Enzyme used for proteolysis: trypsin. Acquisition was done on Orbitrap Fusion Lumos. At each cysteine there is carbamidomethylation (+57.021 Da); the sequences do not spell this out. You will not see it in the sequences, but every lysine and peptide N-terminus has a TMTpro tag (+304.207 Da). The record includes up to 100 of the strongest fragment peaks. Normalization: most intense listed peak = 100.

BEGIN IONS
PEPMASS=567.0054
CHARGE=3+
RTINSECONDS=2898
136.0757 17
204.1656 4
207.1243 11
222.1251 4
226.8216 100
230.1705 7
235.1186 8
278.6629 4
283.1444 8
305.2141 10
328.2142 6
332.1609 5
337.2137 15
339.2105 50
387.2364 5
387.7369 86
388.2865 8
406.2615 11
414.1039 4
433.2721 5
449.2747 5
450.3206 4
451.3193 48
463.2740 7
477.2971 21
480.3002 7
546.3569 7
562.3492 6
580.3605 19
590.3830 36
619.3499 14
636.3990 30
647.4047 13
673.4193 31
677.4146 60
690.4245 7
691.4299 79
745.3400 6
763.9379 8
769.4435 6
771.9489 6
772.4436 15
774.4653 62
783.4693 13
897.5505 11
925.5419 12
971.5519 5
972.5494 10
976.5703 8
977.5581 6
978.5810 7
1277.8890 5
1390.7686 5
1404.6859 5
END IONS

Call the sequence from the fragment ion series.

In neutral form, the 3+ precursor at m/z 567.0054 has a mass of 1697.994 Da.

Series: y; read from: C-terminus; start: water plus a proton (19.018):
y1 451.3193: +432.3015 = K(+304.21)
y2 580.3605: +129.0412 = perhaps E
y3 677.4146: +97.0541 = P
y4 774.4653: +97.0507 = P
Delta mass, final y ion to intact peptide (MH+): 924.54 = an open gap

b ladder as read from the N-terminus, with a proton (1.007) as the base:
b1 406.2615: +405.2542 = T with the terminal +304.21
b2 477.2971: +71.0356 = A
b3 590.3830: +113.0859 = L/I
b4 691.4299: +101.0469 = T
b6 925.5419: +234.1120 = tentatively A + Y, or F + S, or H + P, order unknown

That gives TALT<234.1120>PP<129.0412>K; these steps do not settle the rest. Leu and Ile weigh the same, so both are written L.

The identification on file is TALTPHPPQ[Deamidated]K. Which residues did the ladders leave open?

PH weighs 234.112, for the gap of 234.1120.
Q[Deamidated] weighs 129.043, for the gap of 129.0412.
The peptide's calculated mass is 1697.996 Da.

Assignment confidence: very strong, 99%
Ions assigned: y1 (451.3193); y2 (580.3605); y3 (677.4146); y3++ (339.2105); y4 (774.4653); y4++ (387.7369); b1 (406.2615); b2 (477.2971); b3 (590.3830); b4 (691.4299); b6 (925.5419); b6++ (463.2740); y2-H2O (562.3492); b4-H2O (673.4193); a6 (897.5505); PH-CO internal (207.1243); PH internal (235.1186); whole tag (305.2141)